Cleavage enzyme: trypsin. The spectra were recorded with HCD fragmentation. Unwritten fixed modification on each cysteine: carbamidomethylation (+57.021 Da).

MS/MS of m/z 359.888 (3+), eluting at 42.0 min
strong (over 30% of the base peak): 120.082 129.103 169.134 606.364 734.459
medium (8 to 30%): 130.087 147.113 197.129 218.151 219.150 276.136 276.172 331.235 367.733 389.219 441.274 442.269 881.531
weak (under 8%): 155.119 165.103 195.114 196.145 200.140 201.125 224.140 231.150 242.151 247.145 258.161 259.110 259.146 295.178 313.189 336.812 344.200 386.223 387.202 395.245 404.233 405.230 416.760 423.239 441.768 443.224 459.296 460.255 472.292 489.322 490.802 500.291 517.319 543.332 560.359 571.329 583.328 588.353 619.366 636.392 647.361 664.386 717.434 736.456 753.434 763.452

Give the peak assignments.
- 120.082: imm. F
- 129.103: y1-H2O
- 130.087: y1-NH3
- 147.113: y1
- 169.134: a2
- 197.129: b2
- 200.140: y2-H2O
- 201.125: y2-NH3
- 218.151: y2
- 219.150: int VF-CO
- 242.151: int QL
- 247.145: int VF
- 276.136: int FQ
- 276.172: int FK
- 313.189: int QLA
- 331.235: y3
- 344.200: b3
- 367.733: y6 2+
- 389.219: int FQL
- 404.233: int KFQ
- 423.239: int FKF
- 442.269: y4-NH3
- 459.296: y4
- 460.255: int FQLA
- 472.292: b4
- 490.802: y8 2+
- 517.319: int KFQL
- 606.364: y5
- 619.366: b5
- 717.434: y6-NH3
- 734.459: y6
- 881.531: y7

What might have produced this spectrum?
PVFKFQLAK
Certainty: almost certain

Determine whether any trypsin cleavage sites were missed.
1: after K4.

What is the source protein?
Secretoglobin family 1D member 1 (SCGB1D1, O95968), residues 40 to 48.

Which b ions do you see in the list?
b2, b3, b4 and b5.